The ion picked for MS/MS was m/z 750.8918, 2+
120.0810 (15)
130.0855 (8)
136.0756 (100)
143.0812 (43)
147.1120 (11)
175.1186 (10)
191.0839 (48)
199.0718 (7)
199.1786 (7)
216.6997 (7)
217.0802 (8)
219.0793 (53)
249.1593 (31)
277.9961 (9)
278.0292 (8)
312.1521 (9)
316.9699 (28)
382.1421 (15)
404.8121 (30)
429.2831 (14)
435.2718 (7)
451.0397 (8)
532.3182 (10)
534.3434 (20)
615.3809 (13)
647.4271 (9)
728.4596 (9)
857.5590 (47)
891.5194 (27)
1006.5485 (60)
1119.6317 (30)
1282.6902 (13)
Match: SMYLDYLNQLIK
Probability correct: 99%
Modifications: none; Molecular formula: C69H109N15O20S; Calculated mass: 1499.7694 Da; Explained intensity: 54%; Bond coverage: 7 of 11; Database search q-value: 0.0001; Neutral mass: 1499.769 Da
Matched peaks:
130.0855 y1-NH3
136.0756 immonium Y
147.1120 y1
191.0839 a2
219.0793 b2
382.1421 b3
615.3809 y5
728.4596 y6
891.5194 y7
1006.5485 y8
1119.6317 y9
1282.6902 y10

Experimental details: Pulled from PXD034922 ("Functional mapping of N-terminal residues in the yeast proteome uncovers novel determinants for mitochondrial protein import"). The sample is from Saccharomyces cerevisiae. The study tests whether N-terminal acetyltransferases NatA, NatB and NatC bind translating ribosomes that make specific sets of proteins, especially mitochondrial precursors for NatC. Protein A-tagged catalytic subunits (Ard1p, Nat3p, Mak3p) were immunoprecipitated by selective translating ribosome affinity purification, with an untagged strain as control. Co-purified proteins were identified by label-free LC-MS/MS in two independent experiments. Protease: trypsin. The fragmentation method was HCD, and the measurements were made on Q Exactive.